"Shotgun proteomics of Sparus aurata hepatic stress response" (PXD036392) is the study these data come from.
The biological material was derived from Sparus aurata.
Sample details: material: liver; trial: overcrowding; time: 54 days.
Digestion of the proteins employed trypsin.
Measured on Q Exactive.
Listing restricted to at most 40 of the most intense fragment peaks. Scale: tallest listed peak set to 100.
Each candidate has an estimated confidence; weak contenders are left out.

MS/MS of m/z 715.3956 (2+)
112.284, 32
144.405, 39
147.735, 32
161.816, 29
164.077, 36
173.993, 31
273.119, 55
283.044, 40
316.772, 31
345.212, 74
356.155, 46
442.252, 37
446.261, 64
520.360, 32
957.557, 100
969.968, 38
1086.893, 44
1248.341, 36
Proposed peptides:
1. SGQTVGEVLLTPTK	probable, 90%
Molecular formula: C62H108N16O22 | Precursor error: -4.0 ppm | Bonds covered: 4 of 13 | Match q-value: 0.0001 | Precursor neutral mass: 1428.777 Da
Peaks accounted for:
y3: 345.21
y4: 446.26
y9: 957.56
b3: 273.12
y8-NH3++: 442.25
b4-H2O: 356.16